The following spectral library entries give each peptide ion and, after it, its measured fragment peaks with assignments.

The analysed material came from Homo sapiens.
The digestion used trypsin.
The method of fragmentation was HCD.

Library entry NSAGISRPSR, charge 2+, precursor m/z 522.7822
101.072: 6.52%
110.072: 31.97%
112.087: 8.29% = imm R-NH3
120.081: 16.72%
129.103: 40.53%
130.087: 11.41%
131.118: 30.46%
138.055: 6.74%
147.113: 33.62%
156.077: 11.19%
158.093: 6.76% = y(1)-NH3
166.054: 16.75%
173.092: 9.98%
174.087: 9.10% = a(2)
175.119: 57.29% = y(1)
186.088: 8.74%
195.088: 8.88%
201.123: 10.49%
202.083: 11.06% = b(2)
203.607: 8.00%
225.123: 12.42%
229.118: 30.96%
237.091: 17.40%
237.134: 19.32%
242.150: 29.52% = AGI internal
245.125: 10.71% = a(3)
276.173: 9.33%
286.140: 9.91%
286.177: 10.20%
294.181: 100.00%
297.118: 7.74%
330.142: 7.72% = b(4)
357.221: 6.32%
359.211: 7.31% = y(3)
366.188: 10.40%
376.195: 22.68%
405.217: 7.61%
412.733: 6.43%
413.238: 7.67% = y(8)-H2O^2+
423.227: 8.90%
456.738: 11.09%
457.238: 11.33% = y(9)-NH3^2+
458.232: 8.77%
459.257: 25.56%
465.754: 8.51% = y(9)^2+
490.263: 6.29%
494.234: 16.40%
504.246: 19.14%
504.766: 10.74%
505.266: 24.97%
513.775: 28.78% = precursor-H2O^2+
514.272: 34.50% = precursor-NH3^2+
573.313: 6.98%
585.311: 14.15% = y(5)-NH3
617.340: 20.56%
686.367: 7.25% = b(7)
731.369: 22.34%
745.395: 7.41%
755.415: 14.15% = y(7)-NH3
802.418: 86.84%
806.413: 7.32%
807.420: 12.46%
826.458: 9.92% = y(8)-NH3
913.455: 7.81%
Chance of being right: 99%

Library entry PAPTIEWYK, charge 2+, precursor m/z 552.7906
104.053: 3.15%
110.072: 4.23%
115.087: 2.53%
120.081: 11.56%
129.103: 26.77% = y(1)-H2O
130.087: 10.32% = y(1)-NH3
136.076: 10.26% = imm Y
138.073: 4.32%
138.084: 2.71%
141.102: 100.00% = a(2)
141.115: 5.09%
147.113: 17.98% = y(1)
156.114: 3.28%
158.093: 3.69%
159.092: 4.75% = imm W
169.098: 53.89% = b(2)
171.113: 13.55% = PT-CO internal
175.119: 31.04%
181.097: 3.93% = PT-H2O internal
199.108: 14.41% = PT internal
215.139: 4.36% = TI internal
247.109: 3.66%
249.124: 3.01%
251.122: 13.15%
265.118: 6.19%
271.176: 13.66%
279.117: 2.66%
294.182: 6.16% = PTI-H2O internal
302.009: 7.48%
310.175: 14.04% = y(2)
312.193: 4.38% = PTI internal
322.154: 3.76% = WY-CO internal
350.147: 2.64% = WY internal
360.191: 4.93%
372.228: 4.81%
429.217: 4.84% = IEW internal
441.232: 18.73% = PTIE internal
459.742: 2.59% = y(7)-H2O^2+
468.746: 69.91% = y(7)^2+
496.257: 22.71% = y(3)
508.289: 9.52%
517.281: 3.55%
522.269: 2.80%
534.306: 14.51%
535.291: 17.70%
543.325: 6.05%
592.279: 3.65% = IEWY internal
599.323: 5.78%
607.289: 4.10% = y(4)-H2O
609.312: 4.41%
625.296: 18.07% = y(4)
627.314: 12.62% = PTIEW internal
698.448: 3.98%
699.446: 9.78%
738.383: 28.36% = y(5)
762.384: 12.96%
790.377: 8.30% = PTIEWY internal
826.393: 5.16%
839.429: 41.52% = y(6)
849.416: 6.71%
918.481: 5.17% = y(7)-H2O
936.485: 79.52% = y(7)
951.153: 2.52%
1007.518: 15.64% = y(8)
Chance of being right: 99%

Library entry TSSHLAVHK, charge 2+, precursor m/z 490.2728
110.072: 100.00% = imm H
116.071: 9.90%
120.081: 8.59%
129.103: 46.67% = y(1)-H2O
130.087: 32.75% = y(1)-NH3
143.082: 9.94%
147.113: 55.62% = y(1)
156.077: 14.56%
158.093: 7.54%
161.092: 31.87% = a(2)
166.061: 7.52%
171.077: 11.05% = b(2)-H2O
175.119: 25.81%
189.087: 21.32% = b(2)
209.103: 6.93%
225.098: 19.49% = SH internal
237.136: 19.71% = VH internal
251.151: 6.93% = HL internal
258.109: 7.82% = b(3)-H2O
266.162: 24.90% = y(2)-H2O
284.172: 38.03% = y(2)
332.194: 8.79%
343.709: 15.01%
345.172: 6.99%
352.714: 30.44% = y(6)^2+
380.722: 8.96%
383.240: 9.36% = y(3)
385.182: 14.30% = a(4)
387.225: 16.43% = y(7)-H2O^2+
395.166: 8.08% = b(4)-H2O
396.230: 37.51% = y(7)^2+
403.220: 6.84%
413.177: 17.95% = b(4)
417.218: 9.68% = b(8)^2+
421.254: 13.34% = HLAV internal
426.223: 11.71%
430.748: 11.01%
439.746: 26.01% = y(8)^2+
440.732: 10.23%
454.280: 24.17% = y(4)
455.221: 15.18%
466.205: 7.48%
469.279: 13.55%
472.253: 34.84%
473.239: 11.24%
481.266: 35.09% = precursor-H2O^2+
498.267: 7.26% = a(5)
508.292: 10.06%
526.263: 22.73% = b(5)
549.352: 9.48%
566.332: 18.75%
567.363: 35.88% = y(5)
595.241: 12.55%
597.300: 32.40% = b(6)
630.314: 7.66%
663.384: 15.14%
678.355: 8.52% = b(7)-H2O
696.369: 43.69% = b(7)
704.421: 20.80% = y(6)
708.333: 12.72%
743.399: 17.35%
791.455: 28.52% = y(7)
833.427: 16.98% = b(8)
851.440: 14.07%
Chance of being right: 99%

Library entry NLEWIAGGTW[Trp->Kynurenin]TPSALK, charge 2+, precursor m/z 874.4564
102.056: 7.59% = imm E
120.081: 9.90%
121.393: 5.01%
129.103: 4.68% = y(1)-H2O
130.086: 5.07% = y(1)-NH3
136.076: 5.95%
147.113: 9.77% = y(1)
159.092: 11.54% = imm W
171.113: 3.51% = TP-CO internal
183.113: 6.25%
185.129: 6.70% = IA internal
199.109: 3.84% = TP internal
200.140: 35.16% = a(2)
211.108: 9.95% = b(2)-NH3
228.134: 93.60% = b(2)
260.198: 7.16% = y(2)
272.176: 10.75% = WI-CO internal
288.132: 4.04% = EW-CO internal
298.115: 3.63%
300.172: 5.69% = WI internal
302.005: 7.83%
316.128: 14.72% = EW internal
340.155: 3.86% = b(3)-NH3
341.146: 6.94%
341.219: 5.15%
357.177: 85.45% = b(3)
369.215: 6.46% = PSAL internal
411.202: 7.48% = LEW-H2O internal
429.214: 9.64% = LEW internal
470.262: 3.55%
498.236: 6.23%
515.322: 57.18% = y(5)
526.232: 4.65% = b(4)-NH3
543.255: 40.53% = b(4)
614.302: 4.63%
616.369: 14.18% = y(6)
628.340: 5.86%
638.323: 4.03% = b(5)-H2O
639.315: 5.25% = b(5)-NH3
656.341: 10.77% = b(5)
710.347: 3.77% = b(6)-NH3
727.377: 9.01% = b(6)
728.369: 3.55%
733.421: 3.56%
806.440: 7.77% = y(7)
850.369: 4.03%
856.414: 3.57%
857.412: 3.76%
878.503: 4.30%
907.491: 8.23% = y(8)
964.503: 19.60% = y(9)
1003.521: 6.70% = y(10)-H2O
1021.533: 68.36% = y(10)
1036.447: 5.05%
1074.548: 8.41% = y(11)-H2O
1092.571: 100.00% = y(11)
1103.617: 5.98%
1176.560: 4.55%
1187.641: 6.17% = y(12)-H2O
1205.650: 40.23% = y(12)
1223.617: 5.54%
1391.741: 22.14% = y(13)
1520.753: 4.00%
1521.757: 4.79%
Chance of being right: 90%

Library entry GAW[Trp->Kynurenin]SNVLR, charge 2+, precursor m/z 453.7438
101.072: 35.55% = a(2)
120.045: 11.30%
120.081: 1.38%
128.082: 4.86%
129.066: 31.88% = b(2)
129.103: 2.09%
132.045: 2.26%
136.076: 10.55%
146.061: 12.76%
146.092: 6.01%
158.093: 2.32% = y(1)-NH3
163.087: 16.66%
167.046: 1.54%
169.061: 1.51%
174.055: 36.96%
175.119: 22.16% = y(1)
191.082: 23.57%
202.083: 3.67% = SN internal
204.207: 1.41%
204.238: 1.58%
215.083: 3.75%
215.139: 4.21%
221.129: 9.90%
226.155: 1.99%
233.093: 2.03%
243.077: 2.47%
243.134: 2.19%
244.166: 11.01%
249.124: 1.56%
254.077: 1.90%
262.120: 2.75% = AW[Trp->Kynurenin] internal
271.177: 5.58% = y(2)-NH3
288.203: 15.89% = y(2)
301.155: 4.41%
317.155: 1.40%
319.139: 1.47% = b(3)
320.182: 3.67%
325.666: 6.36%
363.191: 2.27%
363.686: 2.25%
370.247: 1.94% = y(3)-NH3
372.197: 3.71%
380.709: 1.72% = y(6)-H2O^2+
382.136: 2.15%
387.272: 12.66% = y(3)
397.256: 5.63%
427.220: 2.77%
484.288: 2.97% = y(4)-NH3
501.315: 22.40% = y(4)
570.334: 3.22% = y(5)-H2O
571.325: 2.95% = y(5)-NH3
588.347: 100.00% = y(5)
598.330: 3.83%
625.348: 1.77%
643.355: 7.05%
658.339: 2.34%
663.374: 4.15%
667.349: 1.48%
668.343: 2.40%
685.363: 9.50%
743.392: 3.89%
760.414: 6.38% = y(6)-H2O
761.399: 11.18% = y(6)-NH3
778.421: 22.61% = y(6)
Chance of being right: 90%